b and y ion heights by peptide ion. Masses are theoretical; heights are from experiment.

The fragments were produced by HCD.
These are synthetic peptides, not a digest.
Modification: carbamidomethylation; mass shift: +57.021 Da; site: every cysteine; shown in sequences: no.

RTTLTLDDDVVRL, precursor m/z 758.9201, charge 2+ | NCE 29
486.34 100 y4
601.37 67 y5
693.37 50 b12 2+
716.39 67 y6
801.45 67 b7
916.47 50 b8
1031.50 83 b9
1130.57 17 b10

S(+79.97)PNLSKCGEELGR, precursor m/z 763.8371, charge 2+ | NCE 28
175.12 2 y1
232.14 6 y2
265.06 3 b2
345.22 6 y3
379.10 5 b3
474.27 5 y4
474.73 3 y8 2+
492.19 4 b4
574.79 14 y10 2+
631.81 30 y11 2+
660.33 9 y6
680.34 100 y12 2+
820.36 22 y7
948.46 17 y8
1035.49 31 y9
1148.57 25 y10

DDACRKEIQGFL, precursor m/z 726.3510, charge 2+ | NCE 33
132.10 35 y1
231.06 100 b2
279.17 81 y2
302.10 26 b3
336.19 10 y3
373.67 5 b6 2+
438.19 72 b7 2+
462.13 7 b4
464.25 24 y4
494.73 34 b8 2+
558.76 49 b9 2+
575.81 7 y9 2+
577.33 3 y5
587.27 39 b10 2+
611.32 60 y10 2+
618.23 51 b5
660.80 44 b11 2+
668.84 29 y11 2+
746.33 41 b6
834.47 4 y7
875.37 94 b7
988.45 56 b8
990.57 5 y8
1116.51 31 b9
1150.60 6 y9
1173.53 25 b10

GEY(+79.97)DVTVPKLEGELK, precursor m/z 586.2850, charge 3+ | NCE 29
147.11 18 y1
187.07 22 b2
260.20 35 y2
430.10 6 b3
446.26 6 y4
457.27 100 y8 2+
506.81 7 y9 2+
545.13 20 b4
557.33 13 y10 2+
575.30 7 y5
606.86 6 y11 2+
644.20 11 b5
664.38 18 y12 2+
688.39 27 y6
745.24 13 b6
785.89 61 y13 2+
816.48 5 y7
913.54 86 y8
1311.59 5 b11

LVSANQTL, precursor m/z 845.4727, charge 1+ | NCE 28
132.10 13 y1
213.16 41 b2
233.15 9 y2
300.19 36 b3
361.21 39 y3
371.23 15 b4
475.25 42 y4
485.27 63 b5
546.29 6 y5
613.33 100 b6
633.32 40 y6
714.38 63 b7

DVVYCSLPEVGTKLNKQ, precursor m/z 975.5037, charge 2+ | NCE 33
147.08 11 y1
215.10 71 b2
275.17 9 y2
314.17 84 b3
389.21 7 y3
477.23 19 b4
502.30 6 y4
557.32 6 y10 2+
630.39 12 y5
637.27 5 b5
724.30 4 b6
731.44 6 y6
737.39 5 y13 2+
788.46 27 y7
818.92 5 y14 2+
868.46 3 y15 2+
887.53 10 y8
1016.57 5 y9
1113.63 100 y10
1226.71 8 y11
1313.74 13 y12
1473.77 4 y13

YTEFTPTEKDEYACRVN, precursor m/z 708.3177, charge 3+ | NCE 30
133.06 6 y1
265.12 28 b2
388.23 4 y3
394.16 9 b3
541.23 4 b4
548.26 12 y4
549.26 3 b9 2+
577.77 7 y9 2+
619.30 17 y5
642.28 6 b5
692.81 9 y11 2+
741.34 100 y12 2+
782.36 14 y6
791.86 39 y13 2+
865.40 28 y14 2+
911.40 8 y7
929.92 41 y15 2+
980.44 20 y16 2+
1026.43 14 y8
1154.53 7 y9
1283.57 3 y10
1341.58 1 b11
1384.62 2 y11
1481.67 7 y12

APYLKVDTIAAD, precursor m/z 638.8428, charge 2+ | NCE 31
134.04 44 y1
169.10 33 b2
205.08 100 y2
276.12 23 y3
332.16 28 b3
389.20 2 y4
394.22 3 b7 2+
444.74 14 b8 2+
445.24 28 b4
501.29 17 b9 2+
536.81 11 b10 2+
572.32 1 b11 2+
573.34 17 b5
603.32 2 y11 2+
672.41 20 b6
787.43 22 b7
832.44 10 y8
888.48 71 b8
945.53 8 y9
1001.57 55 b9
1072.60 40 b10
1108.59 11 y10
1205.64 2 y11

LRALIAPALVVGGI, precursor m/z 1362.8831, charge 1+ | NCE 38
189.12 1 y2
246.14 2 y3
270.19 18 b2
341.23 14 b3
345.21 2 y4
444.28 2 y5
454.31 18 b4
567.40 17 b5
638.43 17 b6
725.46 8 y8
735.49 2 b7
796.49 1 y9
806.52 6 b8
919.61 5 b9
1018.68 4 b10
1117.75 2 b11
1174.77 2 b12
1231.79 3 b13
1249.80 100 y13

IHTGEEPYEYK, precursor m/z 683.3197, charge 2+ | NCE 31
147.11 12 y1
251.15 100 b2
310.18 32 y2
352.20 16 b3
382.68 2 b7 2+
439.22 6 y3
538.26 3 b5
602.28 1 y4
626.78 42 y10 2+
667.30 10 b6
699.33 31 y5
764.36 1 b7
828.38 6 y6
927.42 3 b8
957.42 2 y7
1014.44 26 y8
1056.46 8 b9
1115.49 75 y9
1219.53 2 b10
1252.55 1 y10

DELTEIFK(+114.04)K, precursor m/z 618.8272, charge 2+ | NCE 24
147.11 12 y1
245.08 81 b2
358.16 31 b3
389.25 13 y2
440.25 5 y6 2+
459.21 22 b4
496.79 35 y7 2+
536.32 43 y3
561.31 4 y8 2+
588.25 12 b5
649.40 38 y4
701.34 10 b6
778.45 56 y5
848.40 3 b7
879.49 100 y6
992.58 34 y7
1090.54 8 b8

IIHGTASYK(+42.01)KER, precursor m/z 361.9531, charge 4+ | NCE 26
175.12 7 y1
182.62 2 b3 2+
216.63 1 y3 2+
301.68 7 y4 2+
304.16 9 y2
364.23 2 b3
383.22 11 y5 2+
406.88 100 y10 3+
426.73 19 y6 2+
432.26 22 y3
444.57 42 y11 3+
462.25 14 y7 2+
512.77 5 y8 2+
522.30 1 b5
541.29 57 y9 2+
602.36 15 y4
609.81 14 y10 2+
765.43 6 y5
852.46 6 y6
923.49 3 y7

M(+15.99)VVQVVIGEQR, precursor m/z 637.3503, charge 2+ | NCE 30
175.12 10 y1
247.11 60 b2
303.18 18 y2
346.18 74 b3
432.22 3 y3
464.76 2 y8 2+
474.24 18 b4
489.24 47 y4
573.31 22 b5
602.33 46 y5
672.37 8 b6
701.39 80 y6
800.46 64 y7
928.52 100 y8
1027.59 93 y9
1099.58 2 b10
1126.66 5 y10

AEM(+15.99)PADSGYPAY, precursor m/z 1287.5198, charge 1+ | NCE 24
348.12 3 b3
350.17 4 y3
513.23 3 y4
516.21 2 b5
631.24 6 b6
657.29 2 y6
718.27 7 b7
772.31 2 y7
775.29 7 b8
938.36 100 b9
940.40 20 y9
1035.41 2 b10
1087.44 4 y10
1106.45 12 b11